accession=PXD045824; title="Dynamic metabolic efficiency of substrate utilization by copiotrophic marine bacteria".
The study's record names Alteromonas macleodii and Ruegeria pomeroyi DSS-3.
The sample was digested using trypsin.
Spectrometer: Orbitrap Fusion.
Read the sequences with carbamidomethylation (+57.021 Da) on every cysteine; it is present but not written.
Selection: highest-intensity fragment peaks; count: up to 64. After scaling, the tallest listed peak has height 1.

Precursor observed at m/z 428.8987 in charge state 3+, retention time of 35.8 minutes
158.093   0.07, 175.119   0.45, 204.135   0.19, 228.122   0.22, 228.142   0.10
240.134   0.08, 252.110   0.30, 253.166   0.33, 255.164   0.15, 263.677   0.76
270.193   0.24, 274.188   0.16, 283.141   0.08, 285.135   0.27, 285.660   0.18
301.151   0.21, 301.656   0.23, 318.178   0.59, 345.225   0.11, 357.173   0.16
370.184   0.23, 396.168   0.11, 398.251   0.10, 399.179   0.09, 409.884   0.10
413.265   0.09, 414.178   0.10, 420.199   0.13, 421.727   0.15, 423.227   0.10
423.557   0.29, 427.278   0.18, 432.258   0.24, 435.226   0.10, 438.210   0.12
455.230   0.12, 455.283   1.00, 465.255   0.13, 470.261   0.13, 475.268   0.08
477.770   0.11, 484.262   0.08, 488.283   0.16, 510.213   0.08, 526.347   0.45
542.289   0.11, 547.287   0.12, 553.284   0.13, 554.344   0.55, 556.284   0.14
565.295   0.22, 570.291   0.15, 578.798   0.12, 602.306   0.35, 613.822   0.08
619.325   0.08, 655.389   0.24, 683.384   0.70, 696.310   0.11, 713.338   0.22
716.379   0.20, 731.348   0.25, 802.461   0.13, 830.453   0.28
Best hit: LRQGVEFHNGK (65%); IRQGVEFHNGK (35%)
Neutral mass: 1283.674 Da
Peak identities (best match):
ion	m/z
y2+	204.135
y4++	228.122
b4++	228.142
b2-NH3+	253.166
b2+	270.193
y3-NH3+	301.151
y5++	301.656
y3+	318.178
y6-H2O++	357.173
int. EFH-H2O	396.168
b3+	398.251
int. FHN	399.179
int. EFH	414.178
p-NH3+++	423.227
y4-NH3+	438.210
b8++	484.262
a5+	526.347
b5+	554.344
y5+	602.306
a6+	655.389
b6+	683.384
y6-H2O+	713.338
y6+	731.348
a7+	802.461
b7+	830.453